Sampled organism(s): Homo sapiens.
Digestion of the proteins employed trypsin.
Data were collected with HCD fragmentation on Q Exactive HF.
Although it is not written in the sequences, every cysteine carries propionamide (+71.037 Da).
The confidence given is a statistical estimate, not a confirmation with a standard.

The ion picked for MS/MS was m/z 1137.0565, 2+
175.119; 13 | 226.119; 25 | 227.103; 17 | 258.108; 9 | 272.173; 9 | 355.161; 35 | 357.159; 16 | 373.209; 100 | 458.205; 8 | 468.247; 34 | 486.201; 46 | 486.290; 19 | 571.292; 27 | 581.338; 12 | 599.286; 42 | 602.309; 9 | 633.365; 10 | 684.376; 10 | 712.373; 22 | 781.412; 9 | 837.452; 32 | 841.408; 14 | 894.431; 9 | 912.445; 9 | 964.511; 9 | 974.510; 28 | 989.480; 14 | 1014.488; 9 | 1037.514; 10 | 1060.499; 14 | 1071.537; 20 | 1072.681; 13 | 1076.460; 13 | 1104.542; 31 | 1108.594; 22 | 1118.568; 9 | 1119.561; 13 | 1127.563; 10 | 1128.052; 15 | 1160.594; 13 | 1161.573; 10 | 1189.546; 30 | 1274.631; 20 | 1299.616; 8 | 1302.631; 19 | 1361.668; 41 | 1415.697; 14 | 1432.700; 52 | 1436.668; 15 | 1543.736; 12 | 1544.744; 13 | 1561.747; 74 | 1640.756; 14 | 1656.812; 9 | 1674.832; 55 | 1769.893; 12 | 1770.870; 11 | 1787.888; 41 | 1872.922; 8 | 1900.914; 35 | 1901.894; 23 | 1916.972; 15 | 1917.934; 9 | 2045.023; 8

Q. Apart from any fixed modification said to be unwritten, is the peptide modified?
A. The answer is no.

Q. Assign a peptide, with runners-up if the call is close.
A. {"MPQELIEASNWHGFFLPEK": 0.99}

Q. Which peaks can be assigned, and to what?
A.
mz,ion
226.119,internal PQ
227.103,internal PE
258.108,internal QE
355.161,internal PQE
357.159,b3
373.209,y3
458.205,a4
468.247,internal PQEL
486.201,b4
486.290,y4
571.292,a5
599.286,b5
633.365,y5
684.376,a6
712.373,b6
837.452,y7
841.408,b7
912.445,b8
974.510,y8
1014.488,y17-NH3++
1071.537,y18++
1128.052,precursor-H2O++
1160.594,y9
1274.631,y10
1299.616,b11
1361.668,y11
1415.697,y12-NH3
1432.700,y12
1436.668,b12
1543.736,y13-H2O
1544.744,y13-NH3
1561.747,y13
1640.756,b14
1656.812,y14-H2O
1674.832,y14
1769.893,y15-H2O
1770.870,y15-NH3
1787.888,y15
1872.922,a16
1900.914,b16
1916.972,y16
2045.023,y17

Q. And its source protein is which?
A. Elongator complex protein 4 (ELP4, Q96EB1), residues 190 to 208.

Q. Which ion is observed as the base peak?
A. Identity of m/z 373.209: y3 - the last 3 residues (PEK), charge 1+.

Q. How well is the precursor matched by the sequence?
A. The theoretical value, m/z 1137.0566, yields a relative error of -0.1 ppm.